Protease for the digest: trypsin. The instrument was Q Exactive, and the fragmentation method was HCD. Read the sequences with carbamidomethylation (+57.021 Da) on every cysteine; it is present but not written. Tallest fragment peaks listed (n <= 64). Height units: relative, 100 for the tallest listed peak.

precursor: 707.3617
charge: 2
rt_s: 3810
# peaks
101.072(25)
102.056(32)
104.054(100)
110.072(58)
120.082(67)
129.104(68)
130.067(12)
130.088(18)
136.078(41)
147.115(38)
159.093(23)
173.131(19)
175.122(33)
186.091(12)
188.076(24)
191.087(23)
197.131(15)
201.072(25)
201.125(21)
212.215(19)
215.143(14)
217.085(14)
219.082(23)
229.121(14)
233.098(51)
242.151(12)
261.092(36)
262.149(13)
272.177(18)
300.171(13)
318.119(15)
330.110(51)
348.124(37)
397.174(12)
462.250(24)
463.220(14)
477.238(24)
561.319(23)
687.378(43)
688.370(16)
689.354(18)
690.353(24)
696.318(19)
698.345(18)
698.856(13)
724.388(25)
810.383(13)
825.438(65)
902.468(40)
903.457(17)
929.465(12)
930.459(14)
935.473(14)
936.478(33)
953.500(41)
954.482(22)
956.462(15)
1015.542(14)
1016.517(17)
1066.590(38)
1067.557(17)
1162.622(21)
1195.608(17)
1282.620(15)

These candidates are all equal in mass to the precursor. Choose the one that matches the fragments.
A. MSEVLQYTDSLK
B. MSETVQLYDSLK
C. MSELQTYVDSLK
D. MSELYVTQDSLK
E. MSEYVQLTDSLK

Option: C; peptide: MSELQTYVDSLK.

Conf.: almost certain, 99%
Assigned peaks: 101.072 imm(Q), 102.056 imm(E), 104.054 imm(M), 129.104 y1-H2O+, 130.088 y1-NH3+, 136.078 imm(Y), 147.115 y1+, 191.087 a2+, 201.072 b2-H2O+, 219.082 b2+, 330.110 b3-H2O+, 348.124 b3+, 462.250 y4+, 561.319 y5+, 698.345 prec-H2O++, 724.388 y6+, 825.438 y7+, 935.473 y8-H2O+, 936.478 y8-NH3+, 953.500 y8+, 1066.590 y9+, 1195.608 y10+